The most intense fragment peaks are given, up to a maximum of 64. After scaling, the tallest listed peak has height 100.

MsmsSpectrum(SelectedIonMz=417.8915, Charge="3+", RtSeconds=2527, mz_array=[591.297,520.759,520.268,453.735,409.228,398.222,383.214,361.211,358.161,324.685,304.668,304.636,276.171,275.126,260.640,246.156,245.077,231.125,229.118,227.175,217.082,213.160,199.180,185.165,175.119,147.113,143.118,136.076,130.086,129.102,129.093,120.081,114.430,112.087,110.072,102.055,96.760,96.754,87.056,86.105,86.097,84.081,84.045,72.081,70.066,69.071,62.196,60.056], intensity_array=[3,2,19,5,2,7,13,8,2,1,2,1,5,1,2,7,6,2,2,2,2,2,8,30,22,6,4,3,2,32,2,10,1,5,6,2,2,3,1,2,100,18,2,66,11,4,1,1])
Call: VIDEFKHHAR
Assignment confidence: confident, 99%
Explained intensity: 76%
Neutral mass: 1250.653 Da
Order not fixed by the main ion series: V1-I2, D3-E4
Fragment annotation:
ion	m/z
Imm-V	72.081
Imm-E-H2O	84.045
Imm-K-NH3	84.081
Imm-L/I	86.097
Imm-E	102.055
Imm-H	110.072
Imm-R-NH3	112.087
Imm-F	120.081
y1	175.119
a2	185.165
b2	213.160
internal-DE-CO	217.082
internal-ID	229.118
internal-DE	245.077
y2	246.156
y4²⁺	260.640
internal-HH	275.126
internal-FK	276.171
y5²⁺	324.685
internal-IDE	358.161
y3	383.214
y6²⁺	398.222
y7-H2O²⁺	453.735
y4	520.268

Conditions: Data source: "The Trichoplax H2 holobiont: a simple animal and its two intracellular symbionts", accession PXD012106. The biological source of the sample is Trichoplax sp. H2. Conditions of this sample: material: whole animals. Proteins were subjected to digestion with trypsin. Mass spectrometer: Q Exactive. Fragmentation method: HCD.